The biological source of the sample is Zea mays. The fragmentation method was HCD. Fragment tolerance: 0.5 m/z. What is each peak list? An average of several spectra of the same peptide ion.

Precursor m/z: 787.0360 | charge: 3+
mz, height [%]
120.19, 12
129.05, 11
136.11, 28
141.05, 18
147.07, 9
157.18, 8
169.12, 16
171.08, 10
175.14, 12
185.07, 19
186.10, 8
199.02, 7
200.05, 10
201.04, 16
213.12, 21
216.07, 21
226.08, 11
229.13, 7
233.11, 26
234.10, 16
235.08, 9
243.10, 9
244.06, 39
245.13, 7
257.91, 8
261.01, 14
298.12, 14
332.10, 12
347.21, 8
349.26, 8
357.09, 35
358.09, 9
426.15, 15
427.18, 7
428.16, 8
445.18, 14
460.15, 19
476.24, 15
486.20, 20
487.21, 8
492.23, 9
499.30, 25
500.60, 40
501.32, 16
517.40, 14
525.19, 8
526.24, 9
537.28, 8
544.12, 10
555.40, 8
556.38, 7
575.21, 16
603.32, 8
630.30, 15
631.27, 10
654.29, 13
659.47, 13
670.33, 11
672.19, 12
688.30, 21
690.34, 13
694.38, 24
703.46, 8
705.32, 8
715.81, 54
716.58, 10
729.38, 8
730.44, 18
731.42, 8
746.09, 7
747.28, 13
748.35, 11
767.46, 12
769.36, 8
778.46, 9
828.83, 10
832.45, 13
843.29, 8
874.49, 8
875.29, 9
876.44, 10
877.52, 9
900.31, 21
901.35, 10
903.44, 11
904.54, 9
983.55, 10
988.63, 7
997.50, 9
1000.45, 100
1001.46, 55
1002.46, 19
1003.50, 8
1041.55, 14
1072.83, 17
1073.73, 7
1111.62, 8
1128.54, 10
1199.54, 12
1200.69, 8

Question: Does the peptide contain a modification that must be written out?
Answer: No, nothing to report.

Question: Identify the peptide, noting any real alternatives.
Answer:
#1 NELESDPDPYAQPAEQVELSK (very high)

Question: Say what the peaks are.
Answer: 147.07 [y1], 234.10 [y2], 347.21 [y3], 476.24 [y4], 575.21 [y5], 703.46 [y6], 832.45 [y7], 903.44 [y8], 1000.45 [y9], 500.60 [y9^2+], 1128.54 [y10], 1199.54 [y11], 730.44 [y13^2+], 244.06 [b2], 357.09 [b3], 486.20 [b4], 688.30 [b6], 900.31 [b8], 828.83 [b15^2+], 129.05 [y1-H2O], 226.08 [b2-H2O], 216.07 [a2 or y2-H2O], 136.11 [immonium Y], 358.09 [b3 isotope], 487.21 [b4 isotope], 901.35 [b8 isotope], 1001.46 [y9 isotope], 1200.69 [y11 isotope]

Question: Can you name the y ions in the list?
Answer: y1, y2, y3, y4, y5, y6, y7, y8, y9, y10, y11 and y13.

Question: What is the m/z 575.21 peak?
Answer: You are looking at y5 at m/z 575.21, which corresponds to the last 5 residues (VELSK), charge 1+.

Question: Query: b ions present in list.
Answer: b2, b3, b4, b6, b8 and b15.